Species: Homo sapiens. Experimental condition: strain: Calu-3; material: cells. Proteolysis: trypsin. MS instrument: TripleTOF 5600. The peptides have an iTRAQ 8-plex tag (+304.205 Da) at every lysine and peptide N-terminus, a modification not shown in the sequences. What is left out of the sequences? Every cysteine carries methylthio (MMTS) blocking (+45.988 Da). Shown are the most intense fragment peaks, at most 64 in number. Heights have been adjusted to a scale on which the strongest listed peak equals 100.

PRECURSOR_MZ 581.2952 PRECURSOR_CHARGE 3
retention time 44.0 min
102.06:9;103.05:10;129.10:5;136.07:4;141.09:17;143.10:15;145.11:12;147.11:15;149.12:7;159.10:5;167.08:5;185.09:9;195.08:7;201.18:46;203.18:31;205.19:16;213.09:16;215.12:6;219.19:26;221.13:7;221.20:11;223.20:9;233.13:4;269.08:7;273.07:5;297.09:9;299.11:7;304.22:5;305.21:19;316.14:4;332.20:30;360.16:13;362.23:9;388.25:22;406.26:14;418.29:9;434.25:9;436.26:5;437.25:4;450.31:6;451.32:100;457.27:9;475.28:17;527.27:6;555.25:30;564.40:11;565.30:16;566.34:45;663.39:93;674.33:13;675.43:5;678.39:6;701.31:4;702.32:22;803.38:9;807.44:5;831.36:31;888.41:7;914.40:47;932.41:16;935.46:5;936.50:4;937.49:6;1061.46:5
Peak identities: {"451.32": "y1", "566.34": "y2", "663.39": "y3", "332.20": "y3++", "406.26": "b1", "555.25": "b2", "702.32": "b3", "831.36": "b4", "932.41": "b5", "914.40": "b5-H2O", "1061.46": "b6-H2O", "527.27": "a2", "674.33": "a3", "185.09": "int PD-CO", "213.09": "int PD", "102.06": "Imm-E", "305.21": "tag ion"}
Top hit: TCFETFPDK, very high, 99%
Formula: C64[13C]14H120N16[15N]2O22S2
Precursor error: -2.2 ppm
Explained intensity: 51%
From protein: Glycogen phosphorylase, brain form (PYGB, P11216)
Protein positions: 325-333
Residues the ladder does not order: none